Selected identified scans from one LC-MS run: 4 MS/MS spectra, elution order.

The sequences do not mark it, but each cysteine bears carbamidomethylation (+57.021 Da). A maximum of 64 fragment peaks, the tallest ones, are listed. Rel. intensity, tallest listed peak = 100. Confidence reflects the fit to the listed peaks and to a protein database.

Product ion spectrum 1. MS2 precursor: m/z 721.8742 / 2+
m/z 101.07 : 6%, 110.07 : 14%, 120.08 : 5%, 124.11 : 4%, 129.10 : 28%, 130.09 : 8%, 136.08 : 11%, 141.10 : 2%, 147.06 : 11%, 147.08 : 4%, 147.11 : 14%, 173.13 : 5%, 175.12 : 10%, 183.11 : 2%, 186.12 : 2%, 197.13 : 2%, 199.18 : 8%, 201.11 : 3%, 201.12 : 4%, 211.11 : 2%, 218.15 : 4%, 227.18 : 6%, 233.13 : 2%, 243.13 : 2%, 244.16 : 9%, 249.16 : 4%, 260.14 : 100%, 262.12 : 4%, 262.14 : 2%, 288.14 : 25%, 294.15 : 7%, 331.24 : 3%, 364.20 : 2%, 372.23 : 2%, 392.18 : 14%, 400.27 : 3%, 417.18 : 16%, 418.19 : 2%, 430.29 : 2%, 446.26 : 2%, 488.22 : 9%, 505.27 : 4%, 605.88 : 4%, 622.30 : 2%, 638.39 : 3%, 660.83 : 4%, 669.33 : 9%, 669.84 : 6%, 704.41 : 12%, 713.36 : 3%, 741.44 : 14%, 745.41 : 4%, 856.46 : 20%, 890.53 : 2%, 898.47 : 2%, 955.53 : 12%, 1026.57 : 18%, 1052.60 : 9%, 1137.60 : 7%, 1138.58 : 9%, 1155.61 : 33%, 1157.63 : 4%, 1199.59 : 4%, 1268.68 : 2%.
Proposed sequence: [+43.0058]-MIEAVDNNLRPK, probability 0.99
Explained intensity: 62%
Protein: Anoctamin-6 (ANO6, Q4KMQ2)
Protein's organism: Homo sapiens
Order not shown by the fragments: M1-I2, N7-L9
Explained peaks:
m/z 101.07 : 6% [?], 110.07 : 14% [?], 120.08 : 5% [?], 124.11 : 4% [?], 129.10 : 28% [y1-H2O+], 130.09 : 8% [y1-NH3+], 136.08 : 11% [?], 141.10 : 2% [?], 147.06 : 11% [a1+], 147.08 : 4% [?], 147.11 : 14% [y1+], 173.13 : 5% [?], 175.12 : 10% [?], 183.11 : 2% [?], 186.12 : 2% [?], 197.13 : 2% [?], 199.18 : 8% [?], 201.11 : 3% [?], 201.12 : 4% [?], 211.11 : 2% [?], 218.15 : 4% [?], 227.18 : 6% [?], 233.13 : 2% [?], 243.13 : 2% [IE internal], 244.16 : 9% [y2+], 249.16 : 4% [?], 260.14 : 100% [a2+], 262.12 : 4% [?], 262.14 : 2% [?], 288.14 : 25% [b2+], 294.15 : 7% [?], 331.24 : 3% [?], 364.20 : 2% [?], 372.23 : 2% [?], 392.18 : 14% [?], 400.27 : 3% [y3+], 417.18 : 16% [b3+], 418.19 : 2% [?], 430.29 : 2% [?], 446.26 : 2% [?], 488.22 : 9% [b4+], 505.27 : 4% [y9-NH3++], 605.88 : 4% [?], 622.30 : 2% [?], 638.39 : 3% [?], 660.83 : 4% [?], 669.33 : 9% [?], 669.84 : 6% [?], 704.41 : 12% [?], 713.36 : 3% [prec-NH3++], 741.44 : 14% [y6+], 745.41 : 4% [?], 856.46 : 20% [y7+], 890.53 : 2% [?], 898.47 : 2% [?], 955.53 : 12% [y8+], 1026.57 : 18% [y9+], 1052.60 : 9% [?], 1137.60 : 7% [y10-H2O+], 1138.58 : 9% [y10-NH3+], 1155.61 : 33% [y10+], 1157.63 : 4% [?], 1199.59 : 4% [?], 1268.68 : 2% [?].

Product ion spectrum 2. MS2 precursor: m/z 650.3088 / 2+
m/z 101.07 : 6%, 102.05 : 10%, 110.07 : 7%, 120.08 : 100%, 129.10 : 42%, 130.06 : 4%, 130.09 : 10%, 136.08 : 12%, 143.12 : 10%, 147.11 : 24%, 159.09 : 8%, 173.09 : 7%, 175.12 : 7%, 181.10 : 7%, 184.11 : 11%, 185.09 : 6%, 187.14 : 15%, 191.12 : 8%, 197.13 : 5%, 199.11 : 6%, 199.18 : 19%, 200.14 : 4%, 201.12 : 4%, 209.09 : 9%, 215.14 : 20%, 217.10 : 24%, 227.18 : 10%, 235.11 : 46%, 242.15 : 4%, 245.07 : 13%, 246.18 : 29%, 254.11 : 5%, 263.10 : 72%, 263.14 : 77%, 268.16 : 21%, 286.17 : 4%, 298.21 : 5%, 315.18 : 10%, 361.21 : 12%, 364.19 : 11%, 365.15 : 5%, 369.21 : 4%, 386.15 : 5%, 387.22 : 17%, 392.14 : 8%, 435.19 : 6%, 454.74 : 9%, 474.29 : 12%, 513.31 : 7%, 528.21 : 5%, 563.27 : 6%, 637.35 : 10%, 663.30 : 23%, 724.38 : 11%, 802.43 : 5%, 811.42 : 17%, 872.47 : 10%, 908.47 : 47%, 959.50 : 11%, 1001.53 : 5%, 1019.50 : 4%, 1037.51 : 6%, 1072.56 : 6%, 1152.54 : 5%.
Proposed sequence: FDEPSSYLDVK, probability 0.99
Explained intensity: 58%
Protein: ATP-binding cassette sub-family E member 1 (ABCE1, P61221)
Protein's organism: Homo sapiens
Order not shown by the fragments: none
Explained peaks:
m/z 101.07 : 6% [?], 102.05 : 10% [imm E], 110.07 : 7% [?], 120.08 : 100% [imm F], 129.10 : 42% [y1-H2O+], 130.06 : 4% [?], 130.09 : 10% [y1-NH3+], 136.08 : 12% [imm Y], 143.12 : 10% [?], 147.11 : 24% [y1+], 159.09 : 8% [?], 173.09 : 7% [?], 175.12 : 7% [?], 181.10 : 7% [?], 184.11 : 11% [?], 185.09 : 6% [PS internal], 187.14 : 15% [?], 191.12 : 8% [?], 197.13 : 5% [?], 199.11 : 6% [?], 199.18 : 19% [?], 200.14 : 4% [?], 201.12 : 4% [?], 209.09 : 9% [?], 215.14 : 20% [?], 217.10 : 24% [?], 227.18 : 10% [?], 235.11 : 46% [a2+], 242.15 : 4% [?], 245.07 : 13% [DE internal], 246.18 : 29% [y2+], 254.11 : 5% [?], 263.10 : 72% [b2+], 263.14 : 77% [?], 268.16 : 21% [?], 286.17 : 4% [?], 298.21 : 5% [?], 315.18 : 10% [?], 361.21 : 12% [y3+], 364.19 : 11% [SYL internal], 365.15 : 5% [?], 369.21 : 4% [?], 386.15 : 5% [?], 387.22 : 17% [?], 392.14 : 8% [b3+], 435.19 : 6% [PSSY internal], 454.74 : 9% [y8++], 474.29 : 12% [y4+], 513.31 : 7% [?], 528.21 : 5% [?], 563.27 : 6% [?], 637.35 : 10% [y5+], 663.30 : 23% [PSSYLD internal], 724.38 : 11% [y6+], 802.43 : 5% [?], 811.42 : 17% [y7+], 872.47 : 10% [?], 908.47 : 47% [y8+], 959.50 : 11% [?], 1001.53 : 5% [?], 1019.50 : 4% [y9-H2O+], 1037.51 : 6% [y9+], 1072.56 : 6% [?], 1152.54 : 5% [y10+].

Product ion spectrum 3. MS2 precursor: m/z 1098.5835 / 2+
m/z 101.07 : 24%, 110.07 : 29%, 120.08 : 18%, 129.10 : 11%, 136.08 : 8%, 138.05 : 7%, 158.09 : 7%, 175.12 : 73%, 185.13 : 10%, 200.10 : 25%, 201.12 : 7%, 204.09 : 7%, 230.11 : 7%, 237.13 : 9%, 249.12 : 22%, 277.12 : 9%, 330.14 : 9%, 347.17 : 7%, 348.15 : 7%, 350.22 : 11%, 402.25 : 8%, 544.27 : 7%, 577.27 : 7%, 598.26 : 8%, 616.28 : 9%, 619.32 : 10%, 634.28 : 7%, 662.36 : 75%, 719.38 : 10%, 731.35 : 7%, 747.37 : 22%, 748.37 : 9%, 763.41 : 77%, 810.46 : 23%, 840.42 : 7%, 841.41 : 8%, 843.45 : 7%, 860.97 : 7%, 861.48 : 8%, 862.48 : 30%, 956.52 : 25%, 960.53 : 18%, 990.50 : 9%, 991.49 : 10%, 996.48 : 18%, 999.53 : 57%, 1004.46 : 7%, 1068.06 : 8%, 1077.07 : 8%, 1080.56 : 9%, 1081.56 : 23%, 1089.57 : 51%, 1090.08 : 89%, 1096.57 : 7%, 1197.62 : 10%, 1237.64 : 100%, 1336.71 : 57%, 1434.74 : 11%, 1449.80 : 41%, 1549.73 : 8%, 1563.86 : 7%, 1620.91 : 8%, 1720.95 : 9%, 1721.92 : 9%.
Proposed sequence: EFAQTGIIVHTHVTPYQVR, probability 0.99
Explained intensity: 78%
Protein: Mitochondrial protein C2orf69 (C2orf69, Q8N8R5)
Protein's organism: Homo sapiens
Order not shown by the fragments: E1-F2, P15-Y16, Q17-V18
Explained peaks:
m/z 101.07 : 24% [imm Q], 110.07 : 29% [imm H], 120.08 : 18% [imm F], 129.10 : 11% [?], 136.08 : 8% [imm Y], 138.05 : 7% [?], 158.09 : 7% [y1-NH3+], 175.12 : 73% [y1+], 185.13 : 10% [?], 200.10 : 25% [AQ internal], 201.12 : 7% [VT internal], 204.09 : 7% [?], 230.11 : 7% [QT internal], 237.13 : 9% [VH internal], 249.12 : 22% [a2+], 277.12 : 9% [b2+], 330.14 : 9% [b3-H2O+], 347.17 : 7% [FAQ internal], 348.15 : 7% [b3+], 350.22 : 11% [IVH internal], 402.25 : 8% [y3+], 544.27 : 7% [?], 577.27 : 7% [?], 598.26 : 8% [?], 616.28 : 9% [b6-H2O+], 619.32 : 10% [y10++], 634.28 : 7% [b6+], 662.36 : 75% [y5+], 719.38 : 10% [?], 731.35 : 7% [?], 747.37 : 22% [b7+], 748.37 : 9% [?], 763.41 : 77% [y6+], 810.46 : 23% [y14++], 840.42 : 7% [?], 841.41 : 8% [?], 843.45 : 7% [?], 860.97 : 7% [?], 861.48 : 8% [?], 862.48 : 30% [y7+], 956.52 : 25% [?], 960.53 : 18% [y17++], 990.50 : 9% [?], 991.49 : 10% [?], 996.48 : 18% [?], 999.53 : 57% [y8+], 1004.46 : 7% [?], 1068.06 : 8% [?], 1077.07 : 8% [?], 1080.56 : 9% [?], 1081.56 : 23% [?], 1089.57 : 51% [prec-H2O++], 1090.08 : 89% [prec-NH3++], 1096.57 : 7% [b10+], 1197.62 : 10% [b11+], 1237.64 : 100% [y10+], 1336.71 : 57% [y11+], 1434.74 : 11% [?], 1449.80 : 41% [y12+], 1549.73 : 8% [?], 1563.86 : 7% [?], 1620.91 : 8% [?], 1720.95 : 9% [y15+], 1721.92 : 9% [?].

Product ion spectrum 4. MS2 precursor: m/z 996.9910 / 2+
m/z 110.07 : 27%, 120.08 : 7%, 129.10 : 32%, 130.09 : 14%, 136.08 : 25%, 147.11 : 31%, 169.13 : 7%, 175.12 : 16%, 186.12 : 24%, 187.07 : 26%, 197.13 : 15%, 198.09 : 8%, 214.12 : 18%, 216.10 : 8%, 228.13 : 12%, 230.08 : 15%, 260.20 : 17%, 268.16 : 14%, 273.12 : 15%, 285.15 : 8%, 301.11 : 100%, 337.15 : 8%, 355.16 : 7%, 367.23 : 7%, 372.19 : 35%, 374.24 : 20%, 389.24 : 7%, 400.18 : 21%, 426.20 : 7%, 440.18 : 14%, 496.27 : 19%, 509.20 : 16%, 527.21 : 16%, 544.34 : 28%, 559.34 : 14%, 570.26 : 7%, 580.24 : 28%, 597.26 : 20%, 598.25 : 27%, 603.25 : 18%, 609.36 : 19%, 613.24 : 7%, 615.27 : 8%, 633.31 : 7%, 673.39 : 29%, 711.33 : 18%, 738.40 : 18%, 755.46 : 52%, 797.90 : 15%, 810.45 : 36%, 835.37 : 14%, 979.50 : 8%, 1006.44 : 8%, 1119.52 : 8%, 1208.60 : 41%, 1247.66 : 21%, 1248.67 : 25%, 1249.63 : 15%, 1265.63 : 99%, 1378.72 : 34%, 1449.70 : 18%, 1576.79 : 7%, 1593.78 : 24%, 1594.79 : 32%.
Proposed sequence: ADNVGSALGPDWHEGLNLK, probability 0.99
Explained intensity: 67%
Protein: Pyridine nucleotide-disulfide oxidoreductase domain-containing protein 1 (PYROXD1, Q8WU10)
Protein's organism: Homo sapiens
Order not shown by the fragments: A1-D2, G5-A7, P10-W12, G15-L16
Explained peaks:
m/z 110.07 : 27% [imm H], 120.08 : 7% [?], 129.10 : 32% [y1-H2O+], 130.09 : 14% [y1-NH3+], 136.08 : 25% [?], 147.11 : 31% [y1+], 169.13 : 7% [?], 175.12 : 16% [?], 186.12 : 24% [NV-CO internal], 187.07 : 26% [b2+], 197.13 : 15% [?], 198.09 : 8% [GSA-H2O internal], 214.12 : 18% [NV internal], 216.10 : 8% [GSA internal], 228.13 : 12% [LN internal], 230.08 : 15% [DN internal], 260.20 : 17% [y2+], 268.16 : 14% [LGP internal], 273.12 : 15% [a3+], 285.15 : 8% [GLN internal], 301.11 : 100% [b3+], 337.15 : 8% [?], 355.16 : 7% [?], 367.23 : 7% [?], 372.19 : 35% [a4+], 374.24 : 20% [y3+], 389.24 : 7% [?], 400.18 : 21% [b4+], 426.20 : 7% [?], 440.18 : 14% [b5-NH3+], 496.27 : 19% [?], 509.20 : 16% [?], 527.21 : 16% [b6-NH3+], 544.34 : 28% [y5+], 559.34 : 14% [?], 570.26 : 7% [?], 580.24 : 28% [?], 597.26 : 20% [b7-H2O+], 598.25 : 27% [b7-NH3+], 603.25 : 18% [?], 609.36 : 19% [?], 613.24 : 7% [?], 615.27 : 8% [b7+], 633.31 : 7% [y11++], 673.39 : 29% [y6+], 711.33 : 18% [b8-NH3+], 738.40 : 18% [?], 755.46 : 52% [?], 797.90 : 15% [?], 810.45 : 36% [y7+], 835.37 : 14% [?], 979.50 : 8% [y8-NH3+], 1006.44 : 8% [?], 1119.52 : 8% [?], 1208.60 : 41% [y10+], 1247.66 : 21% [?], 1248.67 : 25% [?], 1249.63 : 15% [?], 1265.63 : 99% [y11+], 1378.72 : 34% [y12+], 1449.70 : 18% [?], 1576.79 : 7% [y15-NH3+], 1593.78 : 24% [y15+], 1594.79 : 32% [y15+ isotope].

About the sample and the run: The sample is from Homo sapiens. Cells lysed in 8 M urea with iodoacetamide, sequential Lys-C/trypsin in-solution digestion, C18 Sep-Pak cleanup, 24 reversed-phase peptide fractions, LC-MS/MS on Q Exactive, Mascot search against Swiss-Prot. Fragmentation = HCD.